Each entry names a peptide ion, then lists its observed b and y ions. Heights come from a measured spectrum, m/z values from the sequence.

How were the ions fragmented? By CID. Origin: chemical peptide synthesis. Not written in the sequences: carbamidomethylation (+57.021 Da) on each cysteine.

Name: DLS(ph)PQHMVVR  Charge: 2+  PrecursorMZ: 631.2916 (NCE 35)
[
1. m=229.118;h=3 b2
2. m=274.187;h=4 y2
3. m=321.181;h=3 y5^2+
4. m=373.256;h=8 y3
5. m=385.211;h=5 y6^2+
6. m=396.117;h=4 b3
7. m=433.737;h=90 y7^2+
8. m=504.296;h=10 y4
9. m=517.236;h=39 y8^2+
10. m=544.236;h=1 b9^2+
11. m=573.778;h=100 y9^2+
12. m=641.355;h=21 y5
13. m=758.287;h=4 b6
14. m=769.414;h=2 y6
15. m=866.466;h=43 y7
16. m=889.327;h=6 b7
17. m=988.396;h=4 b8
18. m=1087.464;h=3 b9
]

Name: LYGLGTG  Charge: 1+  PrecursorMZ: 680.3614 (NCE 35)
[
1. m=234.108;h=4 y3
2. m=277.155;h=15 b2
3. m=334.176;h=85 b3
4. m=347.193;h=17 y4
5. m=404.214;h=62 y5
6. m=447.260;h=74 b4
7. m=504.282;h=68 b5
8. m=567.277;h=32 y6
9. m=605.329;h=100 b6
]

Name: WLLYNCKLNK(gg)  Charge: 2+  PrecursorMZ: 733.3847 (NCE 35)
[
1. m=261.156;h=24 y1
2. m=300.171;h=53 b2
3. m=375.199;h=21 y2
4. m=413.255;h=31 b3
5. m=445.729;h=5 y6^2+
6. m=488.283;h=10 y3
7. m=527.261;h=8 y7^2+
8. m=546.289;h=1 b8^2+
9. m=576.318;h=9 b4
10. m=583.803;h=86 y8^2+
11. m=603.310;h=2 b9^2+
12. m=616.378;h=21 y4
13. m=640.345;h=14 y9^2+
14. m=690.361;h=10 b5
15. m=776.408;h=33 y5
16. m=850.392;h=4 b6
17. m=890.451;h=72 y6
18. m=978.487;h=9 b7
19. m=1053.515;h=100 y7
20. m=1091.571;h=23 b8
21. m=1166.599;h=80 y8
22. m=1205.614;h=43 b9
23. m=1279.683;h=1 y9
]

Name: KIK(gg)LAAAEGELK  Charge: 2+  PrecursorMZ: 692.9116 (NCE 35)
[
1. m=242.186;h=8 b2
2. m=260.197;h=32 y2
3. m=359.193;h=2 y7^2+
4. m=370.245;h=4 b6^2+
5. m=389.239;h=3 y3
6. m=405.763;h=1 b7^2+
7. m=446.261;h=45 y4
8. m=451.253;h=3 y9^2+
9. m=470.285;h=3 b8^2+
10. m=484.324;h=25 b3
11. m=498.795;h=9 b9^2+
12. m=563.317;h=17 b10^2+
13. m=572.322;h=39 y10^2+
14. m=575.304;h=22 y5
15. m=597.408;h=33 b4
16. m=619.859;h=13 b11^2+
17. m=628.864;h=79 y11^2+
18. m=646.341;h=30 y6
19. m=668.445;h=24 b5
20. m=717.378;h=45 y7
21. m=739.482;h=20 b6
22. m=788.415;h=85 y8
23. m=810.520;h=19 b7
24. m=901.499;h=100 y9
25. m=939.562;h=43 b8
26. m=996.584;h=7 b9
27. m=1125.626;h=67 b10
28. m=1143.637;h=54 y10
29. m=1238.710;h=35 b11
30. m=1256.721;h=24 y11
]

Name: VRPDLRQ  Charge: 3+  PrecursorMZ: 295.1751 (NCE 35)
[
1. m=128.592;h=3 b2^2+
2. m=147.076;h=7 y1
3. m=208.634;h=3 y3^2+
4. m=234.632;h=7 b4^2+
5. m=256.177;h=26 b2
6. m=303.178;h=17 y2
7. m=314.674;h=100 y5^2+
8. m=369.224;h=17 b6^2+
9. m=392.725;h=28 y6^2+
10. m=416.262;h=5 y3
11. m=468.257;h=10 b4
]

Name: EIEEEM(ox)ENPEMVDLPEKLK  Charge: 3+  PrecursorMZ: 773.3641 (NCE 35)
[
1. m=243.134;h=2 b2
2. m=259.171;h=11 y4^2+
3. m=260.197;h=1 y2
4. m=364.239;h=4 y6^2+
5. m=372.177;h=2 b3
6. m=388.292;h=7 y3
7. m=421.753;h=3 y7^2+
8. m=471.287;h=2 y8^2+
9. m=501.219;h=2 b4
10. m=517.334;h=5 y4
11. m=536.807;h=3 y9^2+
12. m=601.328;h=3 y10^2+
13. m=614.387;h=8 y5
14. m=630.262;h=2 b5
15. m=649.855;h=51 y11^2+
16. m=706.876;h=35 y12^2+
17. m=727.471;h=8 y6
18. m=842.498;h=4 y7
19. m=844.915;h=91 y14^2+
20. m=909.437;h=100 y15^2+
21. m=941.567;h=3 y8
22. m=973.958;h=71 y16^2+
23. m=1020.383;h=4 b8
24. m=1029.948;h=13 b17^2+
25. m=1038.479;h=68 y17^2+
26. m=1072.607;h=2 y9
27. m=1298.702;h=1 y11
]

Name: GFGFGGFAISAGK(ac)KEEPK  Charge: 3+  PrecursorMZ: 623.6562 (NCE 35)
[
1. m=205.097;h=4 b2
2. m=262.119;h=3 b3
3. m=409.187;h=3 b4
4. m=466.208;h=1 b5
5. m=600.335;h=2 y11^2+
6. m=673.869;h=1 y12^2+
7. m=702.380;h=7 y13^2+
8. m=730.891;h=27 y14^2+
9. m=804.425;h=10 y15^2+
10. m=813.402;h=1 b16^2+
11. m=832.936;h=100 y16^2+
]

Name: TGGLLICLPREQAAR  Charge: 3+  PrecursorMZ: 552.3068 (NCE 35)
[
1. m=216.098;h=7 b3
2. m=329.182;h=14 b4
3. m=442.266;h=18 b5
4. m=470.770;h=3 y8^2+
5. m=541.313;h=1 b10^2+
6. m=607.327;h=72 y10^2+
7. m=663.869;h=100 y11^2+
8. m=715.381;h=1 b7
9. m=720.411;h=7 y12^2+
10. m=748.922;h=18 y13^2+
11. m=777.433;h=4 y14^2+
12. m=828.465;h=2 b8
]

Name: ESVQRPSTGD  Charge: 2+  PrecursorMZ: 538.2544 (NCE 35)
[
1. m=191.066;h=11 y2
2. m=217.082;h=2 b2
3. m=292.114;h=8 y3
4. m=300.659;h=1 b5^2+
5. m=316.150;h=2 b3
6. m=379.146;h=2 y4
7. m=380.683;h=13 y7^2+
8. m=430.217;h=28 y8^2+
9. m=443.225;h=19 b8^2+
10. m=444.209;h=16 b4
11. m=471.736;h=14 b9^2+
12. m=473.733;h=8 y9^2+
13. m=476.199;h=100 y5
14. m=600.310;h=26 b5
15. m=632.300;h=82 y6
16. m=697.363;h=2 b6
17. m=760.358;h=26 y7
18. m=784.395;h=3 b7
19. m=859.427;h=11 y8
20. m=885.442;h=4 b8
21. m=946.459;h=5 y9
]

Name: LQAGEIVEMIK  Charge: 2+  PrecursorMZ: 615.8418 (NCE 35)
[
1. m=242.150;h=30 b2
2. m=260.197;h=2 y2
3. m=313.187;h=10 b3
4. m=370.208;h=1 b4
5. m=391.237;h=4 y3
6. m=499.251;h=5 b5
7. m=520.280;h=12 y4
8. m=559.300;h=8 y10^2+
9. m=711.404;h=4 b7
10. m=732.432;h=12 y6
11. m=840.446;h=3 b8
12. m=861.475;h=5 y7
13. m=918.496;h=28 y8
14. m=971.487;h=4 b9
15. m=989.534;h=100 y9
16. m=1084.571;h=9 b10
]

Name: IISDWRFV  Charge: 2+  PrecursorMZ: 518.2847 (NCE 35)
[
1. m=227.175;h=26 b2
2. m=265.155;h=3 y2
3. m=314.207;h=3 b3
4. m=361.685;h=1 y5^2+
5. m=386.211;h=1 b6^2+
6. m=405.201;h=9 y6^2+
7. m=421.256;h=6 y3
8. m=429.234;h=5 b4
9. m=459.745;h=40 b7^2+
10. m=461.743;h=11 y7^2+
11. m=607.335;h=9 y4
12. m=615.314;h=4 b5
13. m=722.362;h=5 y5
14. m=771.415;h=4 b6
15. m=809.394;h=100 y6
16. m=918.483;h=6 b7
17. m=922.478;h=2 y7
]

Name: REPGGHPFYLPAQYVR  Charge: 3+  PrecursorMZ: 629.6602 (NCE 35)
[
1. m=286.151;h=4 b2
2. m=317.656;h=9 b6^2+
3. m=366.183;h=5 b7^2+
4. m=367.203;h=9 y6^2+
5. m=423.745;h=2 y7^2+
6. m=437.251;h=2 y3
7. m=440.225;h=28 b4
8. m=497.247;h=8 b5
9. m=505.277;h=1 y8^2+
10. m=521.249;h=72 b9^2+
11. m=565.309;h=6 y4
12. m=577.791;h=62 b10^2+
13. m=578.811;h=7 y9^2+
14. m=634.306;h=9 b6
15. m=636.346;h=5 y5
16. m=661.836;h=1 b12^2+
17. m=695.867;h=5 y11^2+
18. m=724.378;h=1 y12^2+
19. m=725.865;h=2 b13^2+
20. m=731.358;h=8 b7
21. m=733.399;h=100 y6
22. m=801.415;h=7 y14^2+
23. m=807.397;h=4 b14^2+
24. m=846.483;h=19 y7
25. m=856.931;h=6 b15^2+
26. m=865.936;h=1 y15^2+
27. m=878.427;h=1 b8
28. m=1009.547;h=28 y8
29. m=1041.490;h=1 b9
30. m=1154.574;h=4 b10
31. m=1156.615;h=3 y9
32. m=1253.668;h=4 y10
]

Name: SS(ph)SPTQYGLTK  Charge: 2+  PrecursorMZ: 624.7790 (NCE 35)
[
1. m=248.160;h=9 y2
2. m=255.038;h=20 b2
3. m=342.070;h=14 b3
4. m=361.245;h=2 y3
5. m=418.266;h=21 y4
6. m=454.248;h=26 y8^2+
7. m=497.764;h=38 y9^2+
8. m=540.170;h=4 b5
9. m=581.329;h=29 y5
10. m=668.229;h=10 b6
11. m=709.388;h=7 y6
12. m=810.436;h=5 y7
13. m=831.292;h=5 b7
14. m=888.313;h=2 b8
15. m=907.488;h=100 y8
16. m=994.520;h=10 y9
17. m=1001.398;h=4 b9
18. m=1102.445;h=4 b10
]

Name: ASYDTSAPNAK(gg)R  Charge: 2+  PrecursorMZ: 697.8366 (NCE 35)
[
1. m=385.717;h=3 y6^2+
2. m=417.257;h=25 y2
3. m=429.233;h=3 y7^2+
4. m=437.167;h=18 b4
5. m=479.757;h=14 y8^2+
6. m=488.294;h=22 y3
7. m=537.270;h=14 y9^2+
8. m=538.214;h=30 b5
9. m=602.337;h=16 y4
10. m=610.781;h=6 b11^2+
11. m=618.802;h=39 y10^2+
12. m=625.246;h=24 b6
13. m=662.318;h=18 y11^2+
14. m=770.427;h=100 y6
15. m=793.336;h=3 b8
16. m=857.459;h=87 y7
17. m=907.379;h=2 b9
18. m=958.506;h=52 y8
19. m=978.416;h=7 b10
20. m=1073.533;h=17 y9
21. m=1220.554;h=9 b11
22. m=1236.597;h=1 y10
]